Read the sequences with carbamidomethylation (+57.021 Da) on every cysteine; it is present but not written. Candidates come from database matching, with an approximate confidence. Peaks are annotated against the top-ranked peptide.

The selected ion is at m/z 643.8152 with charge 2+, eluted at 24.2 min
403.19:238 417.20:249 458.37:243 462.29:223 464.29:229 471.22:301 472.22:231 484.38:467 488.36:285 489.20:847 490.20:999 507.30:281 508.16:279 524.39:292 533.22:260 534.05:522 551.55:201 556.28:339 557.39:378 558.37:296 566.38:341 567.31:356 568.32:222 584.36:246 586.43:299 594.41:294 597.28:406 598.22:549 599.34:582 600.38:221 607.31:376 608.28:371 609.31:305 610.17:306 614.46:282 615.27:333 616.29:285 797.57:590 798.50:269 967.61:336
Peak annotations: {"417.20": "y3", "462.29": "a5", "484.38": "y9^2", "488.36": "y4", "490.20": "b5", "534.05": "y10^2", "607.31": "y5-H2O", "797.57": "y7", "798.50": "y7 13C", "967.61": "y9"}
Sequence: GYVGLGDHANQR (confident, 99%)
PTMs: none | Formula: C54H83N19O18 | Calculated mass: 1285.6163 Da | Error: -0.4 ppm | Intensity explained: 31% | Protein: Squalene monooxygenase (TCDM_04105, V5BRL1) | Protein positions: 342-353 | Precursor neutral mass: 1285.616 Da | Residues the ladder does not order: G1-Y2, G4-L5, G6-H8, N10-R12

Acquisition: Sample organism: Trypanosoma cruzi Dm28c. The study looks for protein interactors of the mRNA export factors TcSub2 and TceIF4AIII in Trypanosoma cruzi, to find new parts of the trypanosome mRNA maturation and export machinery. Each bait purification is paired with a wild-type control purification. Recorded for this sample: strain: Dm28c; genotype: wild type. Peptides were produced with trypsin as the protease. The instrument was LTQ Orbitrap XL ETD. The fragment scans are low resolution (about ±0.5 m/z).